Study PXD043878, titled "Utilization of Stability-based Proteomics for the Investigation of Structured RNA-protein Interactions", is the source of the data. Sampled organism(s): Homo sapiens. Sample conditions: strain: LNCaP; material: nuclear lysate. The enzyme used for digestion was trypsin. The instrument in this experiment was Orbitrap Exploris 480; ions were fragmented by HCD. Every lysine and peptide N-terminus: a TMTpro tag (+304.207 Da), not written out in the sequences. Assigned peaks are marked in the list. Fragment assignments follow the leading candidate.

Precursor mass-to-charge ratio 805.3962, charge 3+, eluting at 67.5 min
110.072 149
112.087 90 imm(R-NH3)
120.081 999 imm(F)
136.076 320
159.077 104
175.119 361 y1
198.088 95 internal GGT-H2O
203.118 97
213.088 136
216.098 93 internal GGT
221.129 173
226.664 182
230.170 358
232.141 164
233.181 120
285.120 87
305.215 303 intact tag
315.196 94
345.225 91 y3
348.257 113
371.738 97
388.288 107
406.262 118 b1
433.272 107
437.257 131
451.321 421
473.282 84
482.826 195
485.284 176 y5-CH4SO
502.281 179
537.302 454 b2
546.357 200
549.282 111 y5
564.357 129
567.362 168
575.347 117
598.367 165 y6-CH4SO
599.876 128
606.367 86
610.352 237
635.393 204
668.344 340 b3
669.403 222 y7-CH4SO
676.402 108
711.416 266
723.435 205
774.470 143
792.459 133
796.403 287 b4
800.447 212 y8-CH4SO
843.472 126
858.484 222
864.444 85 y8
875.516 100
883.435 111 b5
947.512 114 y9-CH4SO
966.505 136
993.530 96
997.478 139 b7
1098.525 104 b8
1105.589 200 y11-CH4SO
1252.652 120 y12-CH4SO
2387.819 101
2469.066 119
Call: TMMQSGGTFGTFMAIGM(+15.99)GIR
Probability: 0.95
Mods: oxidation on M17
Chemical formula: C97[13C]7H169N25[15N]2O30S4
Calculated mass: 2413.1587 Da
Matched intensity: 44%
Species: Homo sapiens
Residues whose order the peaks leave open: F9-F12, M13-I15, G16-M17, G18-I19